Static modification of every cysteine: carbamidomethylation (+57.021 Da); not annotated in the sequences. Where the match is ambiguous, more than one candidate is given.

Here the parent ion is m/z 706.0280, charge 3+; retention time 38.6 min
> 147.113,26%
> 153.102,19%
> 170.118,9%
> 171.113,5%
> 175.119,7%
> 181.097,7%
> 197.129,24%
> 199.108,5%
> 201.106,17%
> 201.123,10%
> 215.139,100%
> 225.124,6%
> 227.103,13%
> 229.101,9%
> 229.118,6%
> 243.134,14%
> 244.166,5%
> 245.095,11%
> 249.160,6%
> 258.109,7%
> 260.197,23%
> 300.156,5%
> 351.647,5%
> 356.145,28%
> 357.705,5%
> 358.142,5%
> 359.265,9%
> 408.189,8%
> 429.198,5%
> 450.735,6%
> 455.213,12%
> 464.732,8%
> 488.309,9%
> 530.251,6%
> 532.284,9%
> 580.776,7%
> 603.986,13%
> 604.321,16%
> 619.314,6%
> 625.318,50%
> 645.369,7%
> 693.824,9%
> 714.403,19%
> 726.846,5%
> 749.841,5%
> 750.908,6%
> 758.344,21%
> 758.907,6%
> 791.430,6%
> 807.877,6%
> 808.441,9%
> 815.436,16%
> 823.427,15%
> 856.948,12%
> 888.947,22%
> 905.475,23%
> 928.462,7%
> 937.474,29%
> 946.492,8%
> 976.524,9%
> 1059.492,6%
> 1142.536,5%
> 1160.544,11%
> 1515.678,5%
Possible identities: {"EIPM(ox)EGDRLIMTPEEVIK": "85%", "EIPMEGDRLIM(ox)TPEEVIK": "10%"}
Mods: oxidation on M4
Molecular formula: C91H154N22O31S2
Monoisotopic mass: 2115.0592 Da
Precursor mass error: +1.4 ppm
Backbone bonds with an ion: 9 of 17
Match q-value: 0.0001
Protein match: Glutamate decarboxylase (gadB, B6EJL8)
Position in protein: 177-194
Taxon: Aliivibrio salmonicida
Observed mass: 2115.062 Da
Residues whose order the peaks leave open: E1-I2, M4-E5, G6-I10, M11-T12, P13-E14
Interpreted peaks (first sequence):
  147.113 y1
  215.139 a2
  225.124 b2-H2O
  243.134 b2
  260.197 y2
  356.145 int PEE
  357.705 y6 2+
  359.265 y3
  455.213 int PEEV
  488.309 y4
  625.318 y16 3+
  714.403 y6
  750.908 y13 2+
  856.948 y15-CH4SO 2+
  888.947 y15 2+
  905.475 y16-CH4SO 2+
  928.462 y16-H2O 2+
  937.474 y16 2+
  946.492 y8

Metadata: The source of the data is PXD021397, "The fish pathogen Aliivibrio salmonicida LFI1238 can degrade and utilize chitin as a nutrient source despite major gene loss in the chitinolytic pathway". The sample is from Aliivibrio salmonicida LFI1238. Sample conditions: strain: LFI1238; medium: minimal medium with 1% beta-chitin as sole carbon source; time: mid-exponential phase. The peptides result from digestion with trypsin. Spectra were acquired by HCD fragmentation; the instrument was Q Exactive.